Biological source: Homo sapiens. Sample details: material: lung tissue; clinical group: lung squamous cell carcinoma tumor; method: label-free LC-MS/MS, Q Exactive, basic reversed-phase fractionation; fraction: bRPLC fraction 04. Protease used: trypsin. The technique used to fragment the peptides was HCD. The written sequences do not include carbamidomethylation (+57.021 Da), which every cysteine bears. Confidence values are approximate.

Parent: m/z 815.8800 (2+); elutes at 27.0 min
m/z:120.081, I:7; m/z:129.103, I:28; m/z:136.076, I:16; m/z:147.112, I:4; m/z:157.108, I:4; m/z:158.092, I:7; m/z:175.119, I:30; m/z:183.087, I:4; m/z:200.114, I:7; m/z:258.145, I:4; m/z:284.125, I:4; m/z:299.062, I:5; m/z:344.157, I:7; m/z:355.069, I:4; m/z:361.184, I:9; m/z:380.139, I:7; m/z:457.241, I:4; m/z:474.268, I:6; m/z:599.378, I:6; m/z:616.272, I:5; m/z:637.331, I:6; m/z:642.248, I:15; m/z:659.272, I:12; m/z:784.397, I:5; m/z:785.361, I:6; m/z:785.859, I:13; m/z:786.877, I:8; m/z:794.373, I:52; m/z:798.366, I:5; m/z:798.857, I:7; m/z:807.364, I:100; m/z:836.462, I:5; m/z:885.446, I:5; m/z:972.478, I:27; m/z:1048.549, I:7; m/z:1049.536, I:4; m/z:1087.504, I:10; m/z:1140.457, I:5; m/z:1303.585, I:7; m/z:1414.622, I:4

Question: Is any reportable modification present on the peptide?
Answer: Yes. Present: carbamylation on the N-terminus.

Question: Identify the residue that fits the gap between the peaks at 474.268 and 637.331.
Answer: The gap comes to 163.063. The residue that fits is tyrosine (Y), residue mass 163.063.

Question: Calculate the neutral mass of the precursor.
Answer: In daltons, 1629.745, from (m/z − 1.00728) × 2.

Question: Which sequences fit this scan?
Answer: (+43.01)-RQSEDSTFYLGER (confidence 0.99)

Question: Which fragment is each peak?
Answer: imm(F) 120.081; imm(Y) 136.076; y1-H2O 157.108; y1-NH3 158.092; y1 175.119; b1 200.114; y3-NH3 344.157; y3 361.184; y4-NH3 457.241; y4 474.268; y5 637.331; b5-NH3 642.248; b5 659.272; y6 784.397; parent-NH3²⁺ 807.364; y7 885.446; y8 972.478; y9 1087.504; b9-NH3 1140.457; y11 1303.585; y12-NH3 1414.622